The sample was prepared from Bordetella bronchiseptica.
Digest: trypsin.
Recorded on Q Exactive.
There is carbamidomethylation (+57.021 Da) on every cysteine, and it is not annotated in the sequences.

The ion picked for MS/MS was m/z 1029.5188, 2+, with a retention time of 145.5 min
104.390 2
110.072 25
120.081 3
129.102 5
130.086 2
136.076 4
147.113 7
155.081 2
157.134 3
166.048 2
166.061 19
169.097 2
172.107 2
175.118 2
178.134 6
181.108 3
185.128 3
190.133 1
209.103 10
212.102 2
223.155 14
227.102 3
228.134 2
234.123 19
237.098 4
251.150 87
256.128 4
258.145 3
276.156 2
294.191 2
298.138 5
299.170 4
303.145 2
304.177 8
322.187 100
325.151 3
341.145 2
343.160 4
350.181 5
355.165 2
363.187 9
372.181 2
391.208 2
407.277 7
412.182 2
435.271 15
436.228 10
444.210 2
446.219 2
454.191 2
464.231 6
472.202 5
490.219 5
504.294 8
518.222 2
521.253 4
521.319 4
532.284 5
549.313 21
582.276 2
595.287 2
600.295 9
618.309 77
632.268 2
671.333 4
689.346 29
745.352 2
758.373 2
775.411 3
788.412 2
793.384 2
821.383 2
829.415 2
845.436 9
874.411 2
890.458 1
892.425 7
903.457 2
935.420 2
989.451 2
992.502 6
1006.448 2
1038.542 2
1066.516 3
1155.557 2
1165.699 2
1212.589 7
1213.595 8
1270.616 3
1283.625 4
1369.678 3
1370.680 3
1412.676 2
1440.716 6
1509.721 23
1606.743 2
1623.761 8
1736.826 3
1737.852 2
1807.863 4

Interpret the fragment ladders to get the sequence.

With a charge of 2+, the precursor at m/z 1029.5188 amounts to 2057.023 Da as a neutral molecule.

y ions: C-terminus first, starting mass water plus a proton (19.018):
y1 147.113: +128.095 = K
y2 276.156: +129.043 = E
y3 363.187: +87.031 = S
y4 464.231: +101.044 = T
y5 521.253: +57.022 = G
y6 618.309: +97.056 = P
y7 689.346: +71.037 = A
y8 788.412: +99.066 = V
y9 845.436: +57.024 = G
y10 992.502: +147.066 = F
y11 1155.557: +163.055 = Y
y12 1212.589: +57.032 = G
y13 1283.625: +71.036 = A
y14 1412.676: +129.051 = E
y15 1509.721: +97.045 = P
y16 1623.761: +114.040 = N
y17 1736.826: +113.065 = L/I
y18 1807.863: +71.037 = A
Remainder from the last y ion to MH+: 250.17 = a gap (residues unknown)

The b ions, taken from the N-terminus, build up from a proton (1.007):
b2 251.150: +250.143 = perhaps H + L/I (order unknown)
b3 322.187: +71.037 = A
b4 435.271: +113.084 = L/I
b5 549.313: +114.042 = N
b7 775.411: +226.098 = perhaps E + P (order unknown)
b 903.457: +128.046 = perhaps Q, or A + G (order unknown)
b 1066.516: +163.059 = Y
b 1213.595: +147.079 = F
b 1270.616: +57.021 = G
b 1369.678: +99.062 = V
b 1440.716: +71.038 = A

The steps fix [250.143 Da]ALNPEAGYFGVAPGTSEK, where a mass stands for residues that they leave open. Any L could be I.

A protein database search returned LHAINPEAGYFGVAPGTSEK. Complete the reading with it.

250.143 = LH (calculated 250.143)
Whole peptide: calculated 2057.022 Da, measured 2057.023.

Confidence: 99%
Peaks accounted for: 147.113 y1; 276.156 y2; 363.187 y3; 464.231 y4; 521.253 y5; 618.309 y6; 689.346 y7; 788.412 y8; 845.436 y9; 992.502 y10; 1155.557 y11; 1212.589 y12; 1283.625 y13; 1412.676 y14; 1509.721 y15; 1623.761 y16; 1736.826 y17; 1807.863 y18; 251.150 b2; 322.187 b3; 435.271 b4; 549.313 b5; 775.411 b7; 903.457 b9; 1066.516 b10; 1213.595 b11; 1270.616 b12; 1369.678 b13; 1440.716 b14; 129.102 y1-H2O; 130.086 y1-NH3; 258.145 y2-H2O; 446.219 y4-H2O; 600.295 y6-H2O; 671.333 y7-H2O; 1606.743 y16-NH3; 304.177 b3-H2O; 532.284 b5-NH3; 758.373 b7-NH3; 829.415 b8-NH3; 223.155 a2; 294.191 a3; 407.277 a4; 521.319 a5; 1038.542 a10; 155.081 PG internal; 157.134 AI-CO internal; 169.097 AP internal; 181.108 HA-CO internal; 185.128 AI internal; 209.103 HA internal; 212.102 NP internal; 227.102 PE internal; 228.134 IN internal; 256.128 PGT internal; 298.138 PEA internal; 299.170 AIN internal; 341.145 NPE internal; 343.160 PGTS internal; 412.182 NPEA internal; 436.228 HAIN internal; 472.202 PGTSE internal; 518.222 PEAGY internal; 110.072 H immonium; 120.081 F immonium; 136.076 Y immonium; 1370.680 b13 iso1